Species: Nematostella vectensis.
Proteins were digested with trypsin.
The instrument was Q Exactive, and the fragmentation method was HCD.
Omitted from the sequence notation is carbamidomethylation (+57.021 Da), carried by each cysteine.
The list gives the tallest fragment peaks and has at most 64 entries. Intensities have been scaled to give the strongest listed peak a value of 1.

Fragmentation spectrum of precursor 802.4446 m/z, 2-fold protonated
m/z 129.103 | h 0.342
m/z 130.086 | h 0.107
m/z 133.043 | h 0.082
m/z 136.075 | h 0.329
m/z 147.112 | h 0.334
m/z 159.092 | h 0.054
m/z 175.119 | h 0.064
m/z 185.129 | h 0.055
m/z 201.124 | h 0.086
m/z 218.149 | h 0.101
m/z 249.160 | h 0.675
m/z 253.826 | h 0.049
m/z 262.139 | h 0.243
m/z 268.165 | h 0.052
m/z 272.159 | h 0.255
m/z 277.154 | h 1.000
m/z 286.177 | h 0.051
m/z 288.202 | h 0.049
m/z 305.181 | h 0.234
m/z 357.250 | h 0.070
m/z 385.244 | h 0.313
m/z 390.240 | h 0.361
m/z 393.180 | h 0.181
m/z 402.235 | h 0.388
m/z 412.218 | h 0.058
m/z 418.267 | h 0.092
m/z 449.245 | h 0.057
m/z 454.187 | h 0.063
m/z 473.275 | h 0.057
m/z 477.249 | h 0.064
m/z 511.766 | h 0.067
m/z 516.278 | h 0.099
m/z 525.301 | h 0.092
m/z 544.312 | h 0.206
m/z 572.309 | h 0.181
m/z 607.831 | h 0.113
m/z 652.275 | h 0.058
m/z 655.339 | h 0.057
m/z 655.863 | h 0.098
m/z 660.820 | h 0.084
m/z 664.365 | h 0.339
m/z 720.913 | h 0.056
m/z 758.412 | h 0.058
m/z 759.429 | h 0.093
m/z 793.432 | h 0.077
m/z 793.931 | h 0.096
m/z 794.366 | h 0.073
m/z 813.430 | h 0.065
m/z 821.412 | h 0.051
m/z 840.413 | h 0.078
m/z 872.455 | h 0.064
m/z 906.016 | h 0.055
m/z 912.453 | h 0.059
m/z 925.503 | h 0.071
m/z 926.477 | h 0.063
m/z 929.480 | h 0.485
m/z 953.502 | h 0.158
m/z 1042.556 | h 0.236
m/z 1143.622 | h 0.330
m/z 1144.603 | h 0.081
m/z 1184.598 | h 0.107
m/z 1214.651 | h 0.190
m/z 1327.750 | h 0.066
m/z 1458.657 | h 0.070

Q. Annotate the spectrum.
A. 277.154 [b2+]; 249.160 [a2+]; 929.480 [y9+]; 402.235 [y4+]; 390.240 [b3+]; 129.103 [y1-H2O+]; 664.365 [y13++]; 147.112 [y1+]; 1143.622 [y11+]; 136.075 [Y immonium]; 272.159 [int(TLG)]; 1042.556 [y10+]; 305.181 [y3+]; 544.312 [b5-H2O+]; 1214.651 [y12+]; 572.309 [y11++]; 607.831 [y12++]; 130.086 [y1-NH3+]; 218.149 [y2+]; 516.278 [y5+]; 655.863 [y13-NH3++]; 793.931 [parent-NH3++]; 201.124 [y2-NH3+]; 793.432 [parent-H2O++]; 1327.750 [y13+]; 872.455 [y8+]; 912.453 [y9-NH3+]; 758.412 [y7+]; 720.913 [y14++]; 185.129 [int(LA)]; 268.165 [int(LAT-H2O)]; 286.177 [int(LAT)]

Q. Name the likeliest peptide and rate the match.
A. YLLATLGNNKNPSAK
How sure: 99%